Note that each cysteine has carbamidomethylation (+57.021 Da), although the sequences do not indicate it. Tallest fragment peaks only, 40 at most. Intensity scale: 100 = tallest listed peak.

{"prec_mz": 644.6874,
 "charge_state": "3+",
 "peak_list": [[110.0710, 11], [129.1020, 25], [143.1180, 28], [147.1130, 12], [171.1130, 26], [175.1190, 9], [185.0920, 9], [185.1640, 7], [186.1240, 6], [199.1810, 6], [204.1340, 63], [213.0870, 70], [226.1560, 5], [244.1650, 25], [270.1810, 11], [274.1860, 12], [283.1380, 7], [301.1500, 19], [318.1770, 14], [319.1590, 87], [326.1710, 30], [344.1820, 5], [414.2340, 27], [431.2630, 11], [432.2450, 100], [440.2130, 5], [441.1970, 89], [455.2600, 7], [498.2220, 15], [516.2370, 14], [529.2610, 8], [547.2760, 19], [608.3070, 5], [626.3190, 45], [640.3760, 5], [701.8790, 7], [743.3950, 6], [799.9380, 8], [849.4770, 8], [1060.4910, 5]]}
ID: AVVLM(ox)SHLGRPDGKPNPK
Confidence: 90%
Modified residues: oxidation on M5
Chemical formula: C84H142N26O24S
Explained intensity: 19%
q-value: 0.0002
Organism: Neurospora crassa
Observed mass: 1931.040 Da
Assigned peaks: {"110.0710": "imm. H", "129.1020": "y_1-18", "143.1180": "a_2", "147.1130": "y_1", "171.1130": "b_2", "226.1560": "y_2-18", "244.1650": "y_2", "270.1810": "b_3", "455.2600": "y_4", "640.3760": "y_6", "701.8790": "y_13(2+)"}

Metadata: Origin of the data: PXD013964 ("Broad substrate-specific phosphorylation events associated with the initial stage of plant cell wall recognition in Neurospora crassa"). Material from Neurospora crassa was analysed. Sample conditions: strain: FGSC 2489; genotype: wild type; medium: Vogel's salts, pre-grown on 2% sucrose; treatment: glucomannodextrins; dose: 2 mM; time: 2 minute. Digestion: trypsin. The mass spectrometer used for acquisition was Q Exactive.